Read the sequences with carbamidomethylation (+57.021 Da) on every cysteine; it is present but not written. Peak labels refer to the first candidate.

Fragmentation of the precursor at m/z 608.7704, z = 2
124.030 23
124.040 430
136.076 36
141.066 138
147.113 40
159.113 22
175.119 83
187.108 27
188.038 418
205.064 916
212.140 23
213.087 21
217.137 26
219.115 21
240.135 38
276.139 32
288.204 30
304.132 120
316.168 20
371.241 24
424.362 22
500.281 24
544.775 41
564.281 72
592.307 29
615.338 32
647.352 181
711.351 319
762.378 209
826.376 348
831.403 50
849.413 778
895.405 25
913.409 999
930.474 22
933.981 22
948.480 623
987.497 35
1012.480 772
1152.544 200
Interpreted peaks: b2-CH4SO+ at 141.07, internal VS-CO at 159.11, y1+ at 175.12, internal VS at 187.11, b2+ at 205.06, b3-CH4SO+ at 240.14, a3+ at 276.14, y2+ at 288.20, b3+ at 304.13, y3-CH4SO+ at 371.24, y4-CH4SO+ at 500.28, y4+ at 564.28, y5-CH4SO+ at 647.35, y5+ at 711.35, y6-CH4SO+ at 762.38, y6+ at 826.38, y7-CH4SO+ at 849.41, y7-H2O+ at 895.41, y7+ at 913.41, y8-CH4SO+ at 948.48, y8+ at 1012.48
Match: GM[Oxidation]VSDFEM[Oxidation]LR
Est. probability: 99%
Theoretical neutral mass: 1215.5264 Da; Precursor error: -0.1 ppm; Matched intensity: 79%; Cleavages seen: 7 of 9; From protein: Trifunctional purine biosynthetic protein adenosine-3 (LOC113499068, A0A7E5W3W1); Position in protein: 722-731; Organism: Trichoplusia ni; Precursor neutral mass: 1215.526 Da; Order not shown by the fragments: G1-M2, E7-M8

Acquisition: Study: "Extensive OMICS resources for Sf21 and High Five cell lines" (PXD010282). Species listed for the study: Spodoptera frugiperda and Trichoplusia ni. Experimental condition: strain: High Five; material: cells; extract: tryptic peptides, high pH reversed-phase prefractionated; method: MaxQuant Andromeda peak list, HCD FTMS. Proteins were proteolysed with trypsin. The peak lists were processed by MaxQuant, which moves fragments of known charge to their 1+ m/z.